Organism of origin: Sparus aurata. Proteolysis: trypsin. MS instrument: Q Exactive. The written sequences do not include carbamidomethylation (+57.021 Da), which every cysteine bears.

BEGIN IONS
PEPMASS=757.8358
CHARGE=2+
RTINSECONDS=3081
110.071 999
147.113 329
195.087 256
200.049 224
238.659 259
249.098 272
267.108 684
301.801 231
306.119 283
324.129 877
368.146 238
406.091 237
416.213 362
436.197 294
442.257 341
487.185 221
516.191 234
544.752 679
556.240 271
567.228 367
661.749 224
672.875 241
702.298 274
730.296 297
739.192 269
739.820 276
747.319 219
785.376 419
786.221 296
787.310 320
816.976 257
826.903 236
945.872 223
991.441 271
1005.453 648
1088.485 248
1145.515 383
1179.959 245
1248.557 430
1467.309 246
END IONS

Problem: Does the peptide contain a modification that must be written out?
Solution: Yes - acetylation on the N-terminus.

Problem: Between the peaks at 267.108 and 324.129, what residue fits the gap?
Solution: The spacing comes out at 57.021. That corresponds to glycine (G), residue mass 57.021.

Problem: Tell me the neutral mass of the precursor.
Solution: (m/z − 1.00728) × 2 = 1513.657 Da.

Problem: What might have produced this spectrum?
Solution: (+42.01)-SHGWGYGPTNGPDK
Probability correct: 99%

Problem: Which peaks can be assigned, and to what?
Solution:
  147.113 y1
  416.213 y4
  785.376 y8
  1005.453 y10
  1248.557 y12
  267.108 b2
  324.129 b3
  567.228 b5
  730.296 b6
  787.310 b7
  249.098 b2-H2O
  306.119 b3-H2O
  702.298 a6
  195.087 internal HG
  110.071 imm(H)

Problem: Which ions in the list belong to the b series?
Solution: b2, b3, b5, b6 and b7.

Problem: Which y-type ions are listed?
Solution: y1, y4, y8, y10 and y12.

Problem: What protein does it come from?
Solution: Carbonic anhydrase (cahz, A0A671VMP8), residues 2 to 15.

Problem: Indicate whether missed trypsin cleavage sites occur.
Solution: None present.